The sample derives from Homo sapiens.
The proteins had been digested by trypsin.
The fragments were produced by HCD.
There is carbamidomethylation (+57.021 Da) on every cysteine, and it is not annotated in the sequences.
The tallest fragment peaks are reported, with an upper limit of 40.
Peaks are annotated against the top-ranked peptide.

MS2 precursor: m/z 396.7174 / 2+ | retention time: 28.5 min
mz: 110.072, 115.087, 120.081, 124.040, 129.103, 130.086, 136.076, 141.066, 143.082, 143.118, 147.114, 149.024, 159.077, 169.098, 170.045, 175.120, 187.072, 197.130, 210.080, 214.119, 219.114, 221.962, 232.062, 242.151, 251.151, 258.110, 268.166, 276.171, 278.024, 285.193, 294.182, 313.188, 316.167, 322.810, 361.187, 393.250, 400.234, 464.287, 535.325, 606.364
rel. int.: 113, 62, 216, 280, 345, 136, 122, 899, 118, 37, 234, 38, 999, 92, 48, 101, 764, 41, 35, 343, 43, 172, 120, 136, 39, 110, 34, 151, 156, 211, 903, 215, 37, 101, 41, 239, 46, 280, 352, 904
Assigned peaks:
internal-AA-CO 115.09
imm. F 120.08
y1-H2O 129.10
y1-NH3 130.09
internal-AA 143.08
y1 147.11
a2 159.08
b2 187.07
internal-AAA 214.12
internal-AAV 242.15
b3 258.11
y5 2+ 268.17
y2-H2O 276.17
y2 294.18
internal-AAAV 313.19
y3 393.25
y4 464.29
y5 535.33
y6 606.36
Candidate: GEAAAVFK
Reliability: 0.99
Mods: none; Theoretical neutral mass: 791.4178 Da; Precursor mass error: +3.1 ppm; Bond coverage: 6 of 7; Precursor neutral mass: 791.420 Da